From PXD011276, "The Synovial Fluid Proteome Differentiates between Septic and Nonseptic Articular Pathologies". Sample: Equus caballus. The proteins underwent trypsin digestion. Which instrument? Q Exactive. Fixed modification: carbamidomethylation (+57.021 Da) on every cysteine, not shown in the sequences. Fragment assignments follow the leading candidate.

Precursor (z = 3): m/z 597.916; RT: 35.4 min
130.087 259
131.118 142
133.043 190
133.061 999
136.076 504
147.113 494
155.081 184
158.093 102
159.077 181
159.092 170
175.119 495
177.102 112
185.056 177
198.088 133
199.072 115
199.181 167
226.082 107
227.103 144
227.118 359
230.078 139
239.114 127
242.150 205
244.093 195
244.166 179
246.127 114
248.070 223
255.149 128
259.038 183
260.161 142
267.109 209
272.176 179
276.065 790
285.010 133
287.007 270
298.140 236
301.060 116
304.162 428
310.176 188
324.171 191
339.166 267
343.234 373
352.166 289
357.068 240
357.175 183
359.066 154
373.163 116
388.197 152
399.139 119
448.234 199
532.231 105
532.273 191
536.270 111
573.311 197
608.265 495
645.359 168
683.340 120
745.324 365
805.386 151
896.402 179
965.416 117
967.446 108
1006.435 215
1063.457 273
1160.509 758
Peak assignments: [(175.119, "y1"), (448.234, "y3"), (608.265, "y4"), (745.324, "y5"), (373.163, "y5^2+"), (1006.435, "y8"), (1063.457, "y9"), (532.231, "y9^2+"), (1160.509, "y10"), (276.065, "b2"), (158.093, "y1-NH3"), (248.070, "a2"), (357.175, "internal-LQD"), (133.043, "C(cam) immonium")]
ID: DCLQDPGGGFHCLCR [near certain]
Modified residues: only the fixed ones
Molecular formula: C72H110N24O24S3
Theoretical neutral mass: 1790.7287 Da
Matched intensity: 30%
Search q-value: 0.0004
Protein: Neurogenic locus notch homolog protein 3 (NOTCH3, A0A9L0TNV8)
Protein's organism: Equus caballus
Neutral mass: 1790.726 Da
Stretches of unproven order: D1-C2, L3-D5, G8-F10, L13-C14
Another precursor seems to contribute: DNCCILDER (2+, m/z 597.75): b2 230.078, y2 304.162, y4 532.273, y5 645.359, y6 805.386, y7 965.416